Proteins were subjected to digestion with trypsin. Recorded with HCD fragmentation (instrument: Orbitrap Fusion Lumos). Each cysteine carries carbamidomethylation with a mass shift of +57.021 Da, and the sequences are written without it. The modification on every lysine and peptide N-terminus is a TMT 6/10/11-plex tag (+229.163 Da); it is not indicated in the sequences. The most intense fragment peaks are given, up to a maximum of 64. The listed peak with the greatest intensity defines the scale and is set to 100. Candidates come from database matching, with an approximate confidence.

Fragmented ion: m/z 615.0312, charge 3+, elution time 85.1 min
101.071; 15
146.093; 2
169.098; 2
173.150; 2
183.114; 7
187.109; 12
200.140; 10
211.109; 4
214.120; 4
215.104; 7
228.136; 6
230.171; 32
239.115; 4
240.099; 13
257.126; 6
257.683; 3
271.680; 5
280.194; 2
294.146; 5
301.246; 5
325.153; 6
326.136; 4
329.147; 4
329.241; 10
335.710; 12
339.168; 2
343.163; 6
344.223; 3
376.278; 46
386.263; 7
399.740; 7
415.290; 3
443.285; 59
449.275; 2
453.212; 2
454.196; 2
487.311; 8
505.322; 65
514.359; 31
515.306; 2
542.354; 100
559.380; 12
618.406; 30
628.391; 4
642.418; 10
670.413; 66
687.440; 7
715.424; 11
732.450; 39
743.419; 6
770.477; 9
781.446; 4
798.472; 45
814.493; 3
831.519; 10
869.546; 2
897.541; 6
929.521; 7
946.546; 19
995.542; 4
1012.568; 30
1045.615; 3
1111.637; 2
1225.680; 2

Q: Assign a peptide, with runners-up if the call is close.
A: VGGVQQVDVNLEK [0.99]

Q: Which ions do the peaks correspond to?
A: 376.28 -> y1, 505.32 -> y2, 618.41 -> y3, 732.45 -> y4, 831.52 -> y5, 946.55 -> y6, 1045.62 -> y7, 329.24 -> b1, 386.26 -> b2, 443.29 -> b3, 542.35 -> b4, 670.41 -> b5, 798.47 -> b6, 897.54 -> b7, 1012.57 -> b8, 1111.64 -> b9, 1225.68 -> b10, 487.31 -> y2-H2O, 715.42 -> y4-NH3, 814.49 -> y5-NH3, 929.52 -> y6-NH3, 781.45 -> b6-NH3, 995.54 -> b8-NH3, 301.25 -> a1, 415.29 -> a3, 514.36 -> a4, 642.42 -> a5, 770.48 -> a6, 869.55 -> a7, 187.11 -> int. VD-CO, 200.14 -> int. VQ-CO, 214.12 -> int. VN, 215.10 -> int. VD, 228.14 -> int. VQ, 257.13 -> int. QQ, 329.15 -> int. DVN, 343.16 -> int. QVD, 101.07 -> imm. Q, 230.17 -> intact tag